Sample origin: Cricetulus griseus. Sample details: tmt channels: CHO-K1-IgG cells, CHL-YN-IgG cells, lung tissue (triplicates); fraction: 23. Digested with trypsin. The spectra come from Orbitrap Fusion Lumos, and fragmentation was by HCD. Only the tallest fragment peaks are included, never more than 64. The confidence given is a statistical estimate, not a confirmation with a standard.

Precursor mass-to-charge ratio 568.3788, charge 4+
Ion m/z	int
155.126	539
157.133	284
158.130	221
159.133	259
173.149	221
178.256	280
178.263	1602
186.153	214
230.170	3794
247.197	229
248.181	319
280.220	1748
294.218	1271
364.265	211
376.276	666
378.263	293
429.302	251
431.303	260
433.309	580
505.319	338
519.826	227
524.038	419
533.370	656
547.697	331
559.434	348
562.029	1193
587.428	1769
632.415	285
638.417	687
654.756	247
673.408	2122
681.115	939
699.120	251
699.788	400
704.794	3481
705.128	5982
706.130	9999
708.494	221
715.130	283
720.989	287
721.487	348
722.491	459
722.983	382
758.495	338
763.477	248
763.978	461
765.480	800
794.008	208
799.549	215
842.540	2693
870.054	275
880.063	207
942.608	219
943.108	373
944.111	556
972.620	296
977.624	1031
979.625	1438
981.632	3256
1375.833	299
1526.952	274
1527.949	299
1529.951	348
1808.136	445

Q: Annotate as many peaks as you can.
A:
whole tag	230.170
b(1)++	294.218
y(1)	376.276
b(3)++	378.263
y(2)	505.319
b(7)+++	533.370
a(1)	559.434
y(10)+++	562.029
b(1)	587.428
b(10)+++	632.415
y(4)	673.408
y(7)++	722.983
y(8)++	758.495
y(9)++	794.008
b(7)++	799.549
y(10)++	842.540

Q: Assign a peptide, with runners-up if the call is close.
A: (tmt)-K(tmt)PAAGK(tmt)K(tmt)PAEK(tmt) [confident, 99%]